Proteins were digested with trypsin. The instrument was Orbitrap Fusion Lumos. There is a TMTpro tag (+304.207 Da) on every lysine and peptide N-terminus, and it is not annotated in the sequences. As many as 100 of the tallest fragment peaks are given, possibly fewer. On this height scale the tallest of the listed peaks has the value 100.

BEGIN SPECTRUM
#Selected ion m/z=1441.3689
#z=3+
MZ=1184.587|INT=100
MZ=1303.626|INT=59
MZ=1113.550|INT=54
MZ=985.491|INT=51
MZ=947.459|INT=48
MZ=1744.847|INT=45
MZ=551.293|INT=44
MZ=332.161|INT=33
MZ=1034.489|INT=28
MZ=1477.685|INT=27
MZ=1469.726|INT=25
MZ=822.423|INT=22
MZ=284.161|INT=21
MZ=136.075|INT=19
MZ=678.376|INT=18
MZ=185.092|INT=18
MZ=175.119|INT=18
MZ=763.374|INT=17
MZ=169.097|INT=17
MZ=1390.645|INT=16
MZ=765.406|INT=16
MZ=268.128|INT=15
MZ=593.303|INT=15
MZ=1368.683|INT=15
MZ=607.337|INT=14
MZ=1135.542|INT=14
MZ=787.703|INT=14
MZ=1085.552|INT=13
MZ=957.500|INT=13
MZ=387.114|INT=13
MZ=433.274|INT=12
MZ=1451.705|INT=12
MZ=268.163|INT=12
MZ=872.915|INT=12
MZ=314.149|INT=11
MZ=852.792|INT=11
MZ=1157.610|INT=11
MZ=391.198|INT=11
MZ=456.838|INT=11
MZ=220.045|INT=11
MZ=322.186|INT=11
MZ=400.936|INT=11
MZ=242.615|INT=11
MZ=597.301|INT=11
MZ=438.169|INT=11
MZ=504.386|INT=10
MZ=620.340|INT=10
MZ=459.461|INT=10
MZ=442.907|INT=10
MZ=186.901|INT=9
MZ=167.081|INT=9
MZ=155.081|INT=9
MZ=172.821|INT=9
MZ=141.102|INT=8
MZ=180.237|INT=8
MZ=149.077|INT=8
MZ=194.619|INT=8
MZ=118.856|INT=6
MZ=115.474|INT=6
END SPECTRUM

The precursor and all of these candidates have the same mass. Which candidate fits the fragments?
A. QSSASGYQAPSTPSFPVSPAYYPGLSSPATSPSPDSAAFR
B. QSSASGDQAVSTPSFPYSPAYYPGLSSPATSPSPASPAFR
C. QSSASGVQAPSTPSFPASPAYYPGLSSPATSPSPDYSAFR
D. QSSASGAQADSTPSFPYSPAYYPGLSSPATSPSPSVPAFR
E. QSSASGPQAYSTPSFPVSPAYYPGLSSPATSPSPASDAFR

Chosen: A (QSSASGYQAPSTPSFPVSPAYYPGLSSPATSPSPDSAAFR). b and y ion matches: 20 for A, 7 for B, 7 for C, 8 for D and 18 for E.

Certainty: 99%
Peak assignments:
mz,ion
1184.587,b9
1303.626,y13
1113.550,b8
985.491,b7
947.459,y9
1744.847,y18
551.293,y5
332.161,int PSF
1034.489,y10
1477.685,y15
1469.726,b12
822.423,b6
284.161,int PVS
136.075,imm Y
678.376,b4
185.092,int PS
175.119,y1
763.374,y7
169.097,int AP
765.406,b5
1368.683,b11
607.337,b3
1135.542,y11
1085.552,a8
957.500,a7
433.274,b1
1451.705,b12-H2O
268.163,int PGL
314.149,int PSF-H2O
322.186,y2
167.081,int PS-H2O
155.081,int PG
141.102,int AP-CO